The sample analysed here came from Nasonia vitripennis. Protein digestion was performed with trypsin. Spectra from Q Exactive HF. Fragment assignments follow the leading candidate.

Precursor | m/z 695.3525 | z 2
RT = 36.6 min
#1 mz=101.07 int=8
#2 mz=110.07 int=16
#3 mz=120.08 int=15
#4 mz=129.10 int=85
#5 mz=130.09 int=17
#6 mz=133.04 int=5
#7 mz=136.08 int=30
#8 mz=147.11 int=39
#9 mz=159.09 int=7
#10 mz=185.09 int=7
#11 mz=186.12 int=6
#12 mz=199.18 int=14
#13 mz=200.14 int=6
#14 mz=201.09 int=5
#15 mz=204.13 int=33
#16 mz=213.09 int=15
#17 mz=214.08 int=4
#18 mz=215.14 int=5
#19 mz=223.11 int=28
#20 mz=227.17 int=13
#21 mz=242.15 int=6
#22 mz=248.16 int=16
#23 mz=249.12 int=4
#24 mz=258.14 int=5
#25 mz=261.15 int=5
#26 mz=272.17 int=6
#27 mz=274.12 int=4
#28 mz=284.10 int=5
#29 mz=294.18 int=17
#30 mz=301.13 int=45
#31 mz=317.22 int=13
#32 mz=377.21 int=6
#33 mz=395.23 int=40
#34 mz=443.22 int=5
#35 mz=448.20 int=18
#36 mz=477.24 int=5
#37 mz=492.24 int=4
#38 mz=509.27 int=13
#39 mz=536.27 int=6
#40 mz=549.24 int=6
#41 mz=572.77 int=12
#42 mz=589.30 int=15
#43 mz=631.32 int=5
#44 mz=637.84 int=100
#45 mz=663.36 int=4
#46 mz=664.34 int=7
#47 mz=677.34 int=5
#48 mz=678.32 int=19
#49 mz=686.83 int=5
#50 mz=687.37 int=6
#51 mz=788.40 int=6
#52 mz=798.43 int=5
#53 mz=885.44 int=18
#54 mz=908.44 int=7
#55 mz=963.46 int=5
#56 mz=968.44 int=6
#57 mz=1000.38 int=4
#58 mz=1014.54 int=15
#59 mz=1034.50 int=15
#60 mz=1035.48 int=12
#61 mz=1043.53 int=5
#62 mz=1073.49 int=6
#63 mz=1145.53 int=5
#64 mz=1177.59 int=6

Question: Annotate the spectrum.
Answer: 147.11 [y1 +K], 204.13 [y2 +G], 317.22 [y3 +I], 477.24 [y4 +C(cam)], 687.37 [y6 +PL], 1014.54 [y9 +GNR], 1177.59 [y10 +Y], 589.30 [y10++], 637.84 [y11++ +P], 213.09 [b2 +DP], 1073.49 [b9], 129.10 [y1-H2O], 130.09 [y1-NH3], 186.12 [y2-H2O], 185.09 [a2], 686.83 [parent-NH3++], 133.04 [C(cam) immonium], 136.08 [Y immonium]

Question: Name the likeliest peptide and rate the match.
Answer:
- DPYGNRPLC(cam)IGK | secure

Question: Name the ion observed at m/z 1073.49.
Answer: The ion b9 gives the peak at m/z 1073.49; it corresponds to the first 9 residues (DPYGNRPLC), charge 1+.

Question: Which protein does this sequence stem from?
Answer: Amidophosphoribosyltransferase (100122121, A0A7M7HC93), residues 241 to 252.

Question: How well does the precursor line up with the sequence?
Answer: The theoretical value, m/z 695.3508, yields a relative error of +2.4 ppm.